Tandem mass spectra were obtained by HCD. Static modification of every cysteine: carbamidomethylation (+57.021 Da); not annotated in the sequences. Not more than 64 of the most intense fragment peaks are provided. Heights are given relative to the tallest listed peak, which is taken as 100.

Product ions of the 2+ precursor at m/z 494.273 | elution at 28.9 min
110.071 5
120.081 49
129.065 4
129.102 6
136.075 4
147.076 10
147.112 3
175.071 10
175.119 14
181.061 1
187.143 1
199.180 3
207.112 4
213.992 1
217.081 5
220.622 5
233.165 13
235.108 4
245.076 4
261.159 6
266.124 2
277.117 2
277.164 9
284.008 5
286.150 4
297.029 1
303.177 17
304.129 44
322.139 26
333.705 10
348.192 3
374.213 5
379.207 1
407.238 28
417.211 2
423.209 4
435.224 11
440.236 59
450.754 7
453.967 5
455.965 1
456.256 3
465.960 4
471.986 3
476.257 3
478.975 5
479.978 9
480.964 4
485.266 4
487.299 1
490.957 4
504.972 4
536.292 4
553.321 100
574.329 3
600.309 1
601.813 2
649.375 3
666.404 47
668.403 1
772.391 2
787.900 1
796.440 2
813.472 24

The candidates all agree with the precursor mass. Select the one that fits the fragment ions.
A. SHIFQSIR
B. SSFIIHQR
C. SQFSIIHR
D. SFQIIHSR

SSFIIHQR, listed as B. Ion types: b and y; matched: 2 for A, 13 for B, 2 for C and 4 for D.

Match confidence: very strong, 99%
Peak assignments: 553.321 y4; 440.236 y3; 120.081 immonium F; 666.404 y5; 304.129 b3-H2O; 407.238 y6²⁺; 322.139 b3; 813.472 y6; 303.177 y2; 175.119 y1; 233.165 internal-FI-CO; 435.224 b4; 333.705 y5²⁺; 175.071 b2; 147.076 a2; 277.164 y4²⁺; 450.754 y7²⁺; 261.159 internal-FI; 110.071 immonium H; 235.108 internal-SF; 536.292 y4-NH3; 286.150 y2-NH3; 485.266 precursor-H2O²⁺; 423.209 y3-NH3; 207.112 internal-SF-CO; 649.375 y5-NH3; 348.192 internal-SFI; 266.124 internal-HQ; 417.211 b4-H2O; 796.440 y6-NH3; 379.207 internal-IHQ